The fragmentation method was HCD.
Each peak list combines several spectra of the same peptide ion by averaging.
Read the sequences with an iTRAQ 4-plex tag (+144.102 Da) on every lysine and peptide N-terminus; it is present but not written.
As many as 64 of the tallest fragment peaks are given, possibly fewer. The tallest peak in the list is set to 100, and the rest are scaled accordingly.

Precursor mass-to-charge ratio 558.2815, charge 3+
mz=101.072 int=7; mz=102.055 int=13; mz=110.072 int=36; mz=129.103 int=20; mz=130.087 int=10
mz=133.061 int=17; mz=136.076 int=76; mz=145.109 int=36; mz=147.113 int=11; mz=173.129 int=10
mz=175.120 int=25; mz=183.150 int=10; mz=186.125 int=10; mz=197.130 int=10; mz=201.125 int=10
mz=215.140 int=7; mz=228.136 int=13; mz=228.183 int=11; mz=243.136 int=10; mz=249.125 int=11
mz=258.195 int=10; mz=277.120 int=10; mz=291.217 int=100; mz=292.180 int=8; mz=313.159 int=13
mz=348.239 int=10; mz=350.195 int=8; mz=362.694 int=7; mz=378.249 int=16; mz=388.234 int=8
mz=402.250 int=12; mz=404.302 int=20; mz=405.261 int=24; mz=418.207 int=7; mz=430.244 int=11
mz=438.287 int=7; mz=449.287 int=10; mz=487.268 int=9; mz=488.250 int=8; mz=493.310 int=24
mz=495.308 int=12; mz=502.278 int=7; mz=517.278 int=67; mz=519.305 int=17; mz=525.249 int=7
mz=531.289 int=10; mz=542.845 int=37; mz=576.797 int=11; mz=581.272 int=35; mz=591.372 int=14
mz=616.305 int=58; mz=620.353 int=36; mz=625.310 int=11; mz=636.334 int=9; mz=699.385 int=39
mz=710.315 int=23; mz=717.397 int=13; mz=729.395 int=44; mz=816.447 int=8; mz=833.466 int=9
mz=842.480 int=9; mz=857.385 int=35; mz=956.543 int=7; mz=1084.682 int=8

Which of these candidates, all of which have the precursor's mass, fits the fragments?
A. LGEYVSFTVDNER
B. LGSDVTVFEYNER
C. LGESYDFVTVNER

Answer: B (LGSDVTVFEYNER). Matched ions (b and y): 3 for A, 9 for B and 6 for C.

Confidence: 99%
Peak labels: 102.055 [E immonium] | 136.076 [Y immonium] | 145.109 [intact tag] | 175.120 [y1] | 258.195 [b1] | 402.250 [b3] | 418.207 [y3] | 517.278 [b4] | 581.272 [y4] | 699.385 [b6-H2O] | 710.315 [y5] | 717.397 [b6] | 857.385 [y6]